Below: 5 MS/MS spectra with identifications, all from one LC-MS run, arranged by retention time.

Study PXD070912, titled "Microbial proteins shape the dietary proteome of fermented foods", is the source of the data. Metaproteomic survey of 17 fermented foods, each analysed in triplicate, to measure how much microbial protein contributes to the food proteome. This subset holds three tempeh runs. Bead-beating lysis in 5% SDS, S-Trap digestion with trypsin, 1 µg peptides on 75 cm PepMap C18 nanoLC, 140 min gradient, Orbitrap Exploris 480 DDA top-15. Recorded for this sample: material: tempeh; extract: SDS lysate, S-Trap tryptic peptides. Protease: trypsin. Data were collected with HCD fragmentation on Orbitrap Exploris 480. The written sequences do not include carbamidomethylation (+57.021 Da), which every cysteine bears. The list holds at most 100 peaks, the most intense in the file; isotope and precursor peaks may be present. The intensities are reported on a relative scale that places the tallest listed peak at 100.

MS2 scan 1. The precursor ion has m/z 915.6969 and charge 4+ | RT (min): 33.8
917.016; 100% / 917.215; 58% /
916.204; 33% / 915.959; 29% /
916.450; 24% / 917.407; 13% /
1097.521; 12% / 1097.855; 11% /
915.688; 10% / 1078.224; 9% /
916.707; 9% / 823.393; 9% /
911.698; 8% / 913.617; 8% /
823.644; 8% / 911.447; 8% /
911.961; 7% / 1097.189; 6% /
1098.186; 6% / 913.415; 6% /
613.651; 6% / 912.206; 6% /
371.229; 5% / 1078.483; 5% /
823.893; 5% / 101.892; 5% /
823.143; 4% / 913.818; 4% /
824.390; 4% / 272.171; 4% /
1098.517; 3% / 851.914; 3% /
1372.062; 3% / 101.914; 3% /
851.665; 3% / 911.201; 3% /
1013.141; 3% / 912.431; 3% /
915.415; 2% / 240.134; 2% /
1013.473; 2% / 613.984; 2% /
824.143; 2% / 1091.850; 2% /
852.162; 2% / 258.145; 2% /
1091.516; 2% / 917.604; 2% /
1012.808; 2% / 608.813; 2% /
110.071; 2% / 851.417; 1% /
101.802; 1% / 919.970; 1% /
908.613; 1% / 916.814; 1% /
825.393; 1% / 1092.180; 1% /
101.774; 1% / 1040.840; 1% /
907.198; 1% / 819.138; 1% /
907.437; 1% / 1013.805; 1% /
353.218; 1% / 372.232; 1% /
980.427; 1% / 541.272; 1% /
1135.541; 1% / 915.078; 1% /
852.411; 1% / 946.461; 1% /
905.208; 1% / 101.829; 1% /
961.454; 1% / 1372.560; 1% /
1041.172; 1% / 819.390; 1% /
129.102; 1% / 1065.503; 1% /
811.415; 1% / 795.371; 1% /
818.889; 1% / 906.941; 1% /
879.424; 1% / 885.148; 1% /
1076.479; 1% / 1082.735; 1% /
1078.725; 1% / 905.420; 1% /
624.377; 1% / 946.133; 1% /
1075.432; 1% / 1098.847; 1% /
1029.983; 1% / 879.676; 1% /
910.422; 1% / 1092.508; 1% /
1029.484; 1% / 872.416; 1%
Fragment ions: 110.071 -> imm H | 129.102 -> y1-H2O | 240.134 -> b2-H2O | 258.145 -> b2 | 353.218 -> b3-H2O | 371.229 -> b3 | 372.232 -> b3 isotope | 541.272 -> y4 | 624.377 -> b6 | 823.143 -> y32++++ | 823.393 -> y32++++ isotope | 823.644 -> y32++++ 2nd isotope | 823.893 -> y32++++ 3rd isotope | 851.417 -> y33++++ | 851.665 -> y33++++ isotope | 851.914 -> y33++++ 2nd isotope | 852.162 -> y33++++ 3rd isotope | 910.422 -> y17++ | 911.201 -> prec-H2O++++ | 911.447 -> prec-NH3++++ | 911.698 -> prec-NH3++++ isotope | 911.961 -> b18-H2O++ | 912.431 -> b18-NH3++ | 946.133 -> b28+++ | 946.461 -> b28+++ isotope | 961.454 -> y8 | 1012.808 -> y29+++ | 1013.141 -> y29+++ isotope | 1013.473 -> y29+++ 2nd isotope | 1013.805 -> y29+++ 3rd isotope | 1029.484 -> y19++ | 1029.983 -> y19++ isotope | 1097.189 -> y32+++ | 1097.521 -> y32+++ isotope | 1097.855 -> y32+++ 2nd isotope | 1098.186 -> y32+++ 3rd isotope
Top hit: EKLPGVGGGNNNKEHAHTTTAPTTATNHPADQHEK [fairly high, 90%]
Monoisotopic mass: 3658.7473 Da
Matched intensity: 25%
Bonds covered: 8 of 34
Neutral mass: 3658.758 Da
Stretches of unproven order: E1-K2, P4-V6, G7-A16, H17-T18, T19-N27, P29-D31, Q32-K35

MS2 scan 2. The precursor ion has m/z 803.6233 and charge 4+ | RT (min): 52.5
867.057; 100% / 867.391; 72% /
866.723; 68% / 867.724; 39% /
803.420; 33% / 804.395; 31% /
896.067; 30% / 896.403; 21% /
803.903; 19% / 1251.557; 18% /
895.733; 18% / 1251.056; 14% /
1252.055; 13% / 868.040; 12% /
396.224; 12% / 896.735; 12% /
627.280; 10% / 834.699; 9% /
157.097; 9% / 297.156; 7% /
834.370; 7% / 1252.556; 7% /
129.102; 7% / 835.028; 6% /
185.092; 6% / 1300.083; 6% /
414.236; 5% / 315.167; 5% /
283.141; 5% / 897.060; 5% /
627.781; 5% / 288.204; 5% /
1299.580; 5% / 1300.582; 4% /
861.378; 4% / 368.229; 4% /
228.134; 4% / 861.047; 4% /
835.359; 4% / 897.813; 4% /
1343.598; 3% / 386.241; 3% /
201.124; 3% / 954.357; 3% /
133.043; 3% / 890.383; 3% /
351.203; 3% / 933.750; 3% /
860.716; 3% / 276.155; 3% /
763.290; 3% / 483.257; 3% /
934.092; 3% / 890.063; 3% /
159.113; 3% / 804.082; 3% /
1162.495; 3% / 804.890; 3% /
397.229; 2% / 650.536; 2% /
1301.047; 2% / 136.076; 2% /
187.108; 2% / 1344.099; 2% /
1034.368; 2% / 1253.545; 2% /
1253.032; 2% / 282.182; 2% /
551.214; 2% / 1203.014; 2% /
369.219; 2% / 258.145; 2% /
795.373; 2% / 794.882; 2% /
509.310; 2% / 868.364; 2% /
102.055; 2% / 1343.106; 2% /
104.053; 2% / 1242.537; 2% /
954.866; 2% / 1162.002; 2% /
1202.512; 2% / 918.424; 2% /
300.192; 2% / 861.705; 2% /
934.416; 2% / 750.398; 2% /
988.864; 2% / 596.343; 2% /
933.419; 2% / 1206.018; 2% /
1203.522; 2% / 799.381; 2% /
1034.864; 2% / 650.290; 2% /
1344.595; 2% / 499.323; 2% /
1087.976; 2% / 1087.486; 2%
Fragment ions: 102.055 -> imm E | 129.102 -> y1-H2O | 133.043 -> imm C(cam) | 157.097 -> int SP-CO | 159.113 -> int SV-CO | 185.092 -> int SP | 187.108 -> int SV | 201.124 -> int LS | 228.134 -> b3 | 258.145 -> y2-H2O | 276.155 -> y2 | 282.182 -> int LSV-H2O | 297.156 -> b4-H2O | 300.192 -> int LSV | 315.167 -> b4 | 386.241 -> a5 | 396.224 -> b5-H2O | 397.229 -> b5-H2O isotope | 414.236 -> b5 | 509.310 -> b6-H2O | 551.214 -> y4 | 596.343 -> b7-H2O | 763.290 -> y6 | 799.381 -> prec-NH3++++ | 834.370 -> y20+++ | 834.699 -> y20+++ isotope | 835.028 -> y20+++ 2nd isotope | 835.359 -> y20+++ 3rd isotope | 866.723 -> y21+++ | 867.057 -> y21+++ isotope | 867.391 -> y21+++ 2nd isotope | 867.724 -> y21+++ 3rd isotope | 895.733 -> y22+++ | 896.067 -> y22+++ isotope | 896.403 -> y22+++ 2nd isotope | 896.735 -> y22+++ 3rd isotope | 933.419 -> y23+++ | 933.750 -> y23+++ isotope | 934.092 -> y23+++ 2nd isotope | 1087.486 -> y17++ | 1202.512 -> y19++ | 1203.014 -> y19++ isotope | 1203.522 -> y19++ 2nd isotope | 1242.537 -> y20-NH3++ | 1251.056 -> y20++ | 1251.557 -> y20++ isotope | 1252.055 -> y20++ 2nd isotope | 1252.556 -> y20++ 3rd isotope | 1299.580 -> y21++ | 1300.083 -> y21++ isotope | 1300.582 -> y21++ 2nd isotope | 1343.106 -> y22++ | 1343.598 -> y22++ isotope | 1344.099 -> y22++ 2nd isotope | 1344.595 -> y22++ 3rd isotope
Top hit: GGLSVISPPTEEQQQRPEEEEKPDCDEK [high, 99%]
Monoisotopic mass: 3210.4623 Da
Matched intensity: 73%
Bonds covered: 11 of 27
Neutral mass: 3210.464 Da
Stretches of unproven order: G1-L3, T10-E11, E12-K22, P23-D24, C25-D26, E27-K28

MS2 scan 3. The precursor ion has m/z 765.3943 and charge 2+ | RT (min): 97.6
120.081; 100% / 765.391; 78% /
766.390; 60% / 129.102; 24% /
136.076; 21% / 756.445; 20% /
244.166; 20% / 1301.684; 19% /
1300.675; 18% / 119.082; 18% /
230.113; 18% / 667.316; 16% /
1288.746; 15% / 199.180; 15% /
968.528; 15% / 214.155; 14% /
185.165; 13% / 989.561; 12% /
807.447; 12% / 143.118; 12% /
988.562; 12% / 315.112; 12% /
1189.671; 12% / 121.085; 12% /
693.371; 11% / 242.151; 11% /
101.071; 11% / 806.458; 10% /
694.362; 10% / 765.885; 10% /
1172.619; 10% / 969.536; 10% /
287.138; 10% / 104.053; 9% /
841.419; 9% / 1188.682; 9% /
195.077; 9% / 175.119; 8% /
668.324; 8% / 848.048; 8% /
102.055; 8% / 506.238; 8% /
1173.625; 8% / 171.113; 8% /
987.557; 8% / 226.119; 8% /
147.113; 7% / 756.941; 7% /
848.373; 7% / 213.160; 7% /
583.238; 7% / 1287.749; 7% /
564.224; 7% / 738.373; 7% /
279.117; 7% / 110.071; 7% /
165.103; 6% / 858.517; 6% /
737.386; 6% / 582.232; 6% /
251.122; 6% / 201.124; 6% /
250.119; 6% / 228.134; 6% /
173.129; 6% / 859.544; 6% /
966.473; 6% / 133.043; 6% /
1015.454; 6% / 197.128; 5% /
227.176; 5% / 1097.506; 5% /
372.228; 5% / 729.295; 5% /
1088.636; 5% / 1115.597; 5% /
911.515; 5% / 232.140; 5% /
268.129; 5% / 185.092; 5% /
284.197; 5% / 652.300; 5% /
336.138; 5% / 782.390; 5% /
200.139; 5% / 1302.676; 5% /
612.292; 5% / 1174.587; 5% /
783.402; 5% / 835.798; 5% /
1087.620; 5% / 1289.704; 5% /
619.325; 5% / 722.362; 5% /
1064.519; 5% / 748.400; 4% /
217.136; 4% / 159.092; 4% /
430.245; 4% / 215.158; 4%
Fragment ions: 101.071 -> imm Q | 120.081 -> imm F | 121.085 -> imm F isotope | 129.102 -> y1-H2O | 136.076 -> imm Y | 147.113 -> y1 | 230.113 -> b2 | 244.166 -> y2 | 287.138 -> b3 | 765.391 -> prec++ | 911.515 -> y7 | 968.528 -> y8 | 969.536 -> y8 isotope | 1115.597 -> y9 | 1172.619 -> y10 | 1173.625 -> y10 isotope | 1300.675 -> y12 | 1301.684 -> y12 isotope
Top hit: TQGAGFGPFFYLPK [high, 99%]
Monoisotopic mass: 1528.7715 Da
Matched intensity: 37%
Bonds covered: 8 of 13
Neutral mass: 1528.774 Da
Stretches of unproven order: T1-Q2, P8-L12

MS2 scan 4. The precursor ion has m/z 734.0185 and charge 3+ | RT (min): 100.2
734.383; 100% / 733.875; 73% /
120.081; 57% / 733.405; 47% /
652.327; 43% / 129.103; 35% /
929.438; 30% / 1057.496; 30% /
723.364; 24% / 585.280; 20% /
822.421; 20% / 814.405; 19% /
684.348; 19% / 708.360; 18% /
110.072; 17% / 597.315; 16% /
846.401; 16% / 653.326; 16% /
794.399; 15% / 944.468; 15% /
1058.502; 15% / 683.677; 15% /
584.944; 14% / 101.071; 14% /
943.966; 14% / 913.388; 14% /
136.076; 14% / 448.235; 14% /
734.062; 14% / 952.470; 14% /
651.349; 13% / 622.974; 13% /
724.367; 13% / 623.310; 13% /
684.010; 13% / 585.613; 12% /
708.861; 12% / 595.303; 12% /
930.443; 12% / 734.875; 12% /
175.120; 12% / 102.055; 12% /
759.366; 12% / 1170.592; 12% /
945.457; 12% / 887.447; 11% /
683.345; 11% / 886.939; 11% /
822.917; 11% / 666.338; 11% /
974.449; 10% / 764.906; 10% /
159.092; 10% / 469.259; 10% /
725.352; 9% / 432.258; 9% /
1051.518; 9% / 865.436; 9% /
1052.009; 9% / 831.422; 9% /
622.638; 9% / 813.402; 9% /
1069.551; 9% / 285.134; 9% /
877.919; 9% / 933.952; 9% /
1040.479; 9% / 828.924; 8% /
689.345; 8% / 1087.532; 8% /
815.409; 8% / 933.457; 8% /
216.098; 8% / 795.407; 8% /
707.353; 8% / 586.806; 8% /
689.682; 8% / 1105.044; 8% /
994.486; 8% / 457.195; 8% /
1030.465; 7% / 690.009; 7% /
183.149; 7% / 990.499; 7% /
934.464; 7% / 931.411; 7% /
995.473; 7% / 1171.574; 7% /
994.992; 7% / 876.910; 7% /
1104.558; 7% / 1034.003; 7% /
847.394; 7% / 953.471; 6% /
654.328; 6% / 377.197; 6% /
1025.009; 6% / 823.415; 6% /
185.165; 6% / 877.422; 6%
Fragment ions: 101.071 -> imm Q | 102.055 -> imm E | 120.081 -> imm F | 136.076 -> imm Y | 175.120 -> y1 | 651.349 -> y5 | 814.405 -> y6 | 815.409 -> y6 isotope | 913.388 -> b9-H2O | 929.438 -> y7 | 930.443 -> y7 isotope | 1030.465 -> b10 | 1040.479 -> y8-NH3 | 1057.496 -> y8 | 1058.502 -> y8 isotope | 1170.592 -> y9
Top hit: TGNSNCPVTVLQDYSEIFR [high, 99%]
Monoisotopic mass: 2199.0266 Da
Matched intensity: 20%
Bonds covered: 6 of 18
Neutral mass: 2199.034 Da
Stretches of unproven order: T1-V10, S15-F18
Probable co-eluting peptide: HFLAQSFNTNEDIAEKLQSPDDERK [z=4] - 285.134 -> b2 | 432.258 -> y3 | 469.259 -> b4 | 597.315 -> b5 | 684.348 -> b6 | 759.366 -> y6 | 831.422 -> b7 | 846.401 -> y7 | 945.457 -> b8

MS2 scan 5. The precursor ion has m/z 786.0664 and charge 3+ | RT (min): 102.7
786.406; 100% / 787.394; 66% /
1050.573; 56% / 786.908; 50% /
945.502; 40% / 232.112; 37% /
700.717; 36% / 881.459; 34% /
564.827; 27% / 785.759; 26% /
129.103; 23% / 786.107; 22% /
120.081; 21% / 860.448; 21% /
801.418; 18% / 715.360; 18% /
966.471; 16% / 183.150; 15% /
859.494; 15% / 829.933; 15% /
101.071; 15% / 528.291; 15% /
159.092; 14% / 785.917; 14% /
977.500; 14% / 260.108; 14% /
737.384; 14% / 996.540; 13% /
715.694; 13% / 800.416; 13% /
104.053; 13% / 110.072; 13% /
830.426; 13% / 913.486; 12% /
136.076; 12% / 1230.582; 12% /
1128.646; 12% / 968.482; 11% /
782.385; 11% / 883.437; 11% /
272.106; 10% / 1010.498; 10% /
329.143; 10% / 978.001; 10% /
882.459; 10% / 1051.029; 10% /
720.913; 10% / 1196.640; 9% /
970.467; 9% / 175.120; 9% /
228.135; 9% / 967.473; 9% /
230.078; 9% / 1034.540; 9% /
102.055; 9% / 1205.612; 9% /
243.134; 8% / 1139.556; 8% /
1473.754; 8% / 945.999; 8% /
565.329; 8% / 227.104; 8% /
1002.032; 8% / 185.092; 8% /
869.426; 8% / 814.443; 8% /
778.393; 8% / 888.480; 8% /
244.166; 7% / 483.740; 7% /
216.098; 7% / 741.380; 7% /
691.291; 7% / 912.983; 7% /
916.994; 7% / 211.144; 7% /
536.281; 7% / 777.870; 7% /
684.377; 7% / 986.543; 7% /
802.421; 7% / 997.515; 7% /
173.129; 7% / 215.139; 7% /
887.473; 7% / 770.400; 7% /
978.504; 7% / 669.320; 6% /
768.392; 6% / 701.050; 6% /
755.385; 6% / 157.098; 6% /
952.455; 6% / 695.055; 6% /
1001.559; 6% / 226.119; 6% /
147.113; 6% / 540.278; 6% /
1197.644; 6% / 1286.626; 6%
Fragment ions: 101.071 -> imm Q | 102.055 -> imm E | 104.053 -> imm M | 110.072 -> imm H | 175.120 -> y1 | 272.106 -> b3-H2O | 737.384 -> y6-H2O | 755.385 -> y6 | 883.437 -> y7 | 912.983 -> y16++ | 913.486 -> y16++ isotope | 968.482 -> y17-H2O++ | 977.500 -> y17++ | 978.001 -> y17++ isotope | 978.504 -> y17++ 2nd isotope | 996.540 -> y8 | 1196.640 -> y10 | 1197.644 -> y10 isotope | 1473.754 -> b14
Top hit: GTMLETEDLGISILQDLHSQR [fairly high, 90%]
Monoisotopic mass: 2355.1740 Da
Matched intensity: 14%
Bonds covered: 7 of 20
Neutral mass: 2355.177 Da
Stretches of unproven order: G1-L4, T6-I11, S12-I13, D16-Q20